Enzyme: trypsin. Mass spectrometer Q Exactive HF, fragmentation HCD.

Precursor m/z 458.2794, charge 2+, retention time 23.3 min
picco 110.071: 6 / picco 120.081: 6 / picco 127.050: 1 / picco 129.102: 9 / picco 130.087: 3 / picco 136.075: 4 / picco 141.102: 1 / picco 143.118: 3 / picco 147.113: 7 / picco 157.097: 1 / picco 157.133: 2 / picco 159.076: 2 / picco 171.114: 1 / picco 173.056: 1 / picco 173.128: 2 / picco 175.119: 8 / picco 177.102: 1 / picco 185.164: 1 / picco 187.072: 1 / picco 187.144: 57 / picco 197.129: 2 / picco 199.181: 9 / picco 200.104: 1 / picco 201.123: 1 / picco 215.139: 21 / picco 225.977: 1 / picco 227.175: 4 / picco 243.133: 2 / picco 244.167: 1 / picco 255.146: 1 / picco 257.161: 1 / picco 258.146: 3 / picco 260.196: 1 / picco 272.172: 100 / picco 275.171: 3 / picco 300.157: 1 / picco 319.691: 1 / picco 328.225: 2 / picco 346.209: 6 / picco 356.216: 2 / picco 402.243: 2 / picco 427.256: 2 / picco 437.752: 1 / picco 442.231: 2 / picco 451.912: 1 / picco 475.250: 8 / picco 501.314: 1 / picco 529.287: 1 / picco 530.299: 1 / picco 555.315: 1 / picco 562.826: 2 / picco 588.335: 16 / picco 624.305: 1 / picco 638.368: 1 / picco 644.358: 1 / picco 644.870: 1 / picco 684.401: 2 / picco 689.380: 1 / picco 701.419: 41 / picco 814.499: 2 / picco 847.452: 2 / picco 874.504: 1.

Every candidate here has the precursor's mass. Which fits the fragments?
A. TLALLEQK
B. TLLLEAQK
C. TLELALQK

B; TLLLEAQK. Looking at matched b and y ions, we get 5 for A, 9 for B and 5 for C.

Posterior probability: 99%
Marked peaks: 129.10 is y1-H2O | 130.09 is y1-NH3 | 147.11 is y1 | 187.14 is a2 | 197.13 is b2-H2O | 199.18 is internal-LL-CO | 200.10 is internal-AQ | 215.14 is b2 | 227.18 is internal-LL | 243.13 is internal-LE | 257.16 is y2-H2O | 258.15 is y2-NH3 | 275.17 is y2 | 328.23 is b3 | 346.21 is y3 | 356.22 is internal-LLE | 427.26 is internal-LLEA | 442.23 is internal-LEAQ | 475.25 is y4 | 588.34 is y5 | 701.42 is y6 | 814.50 is y7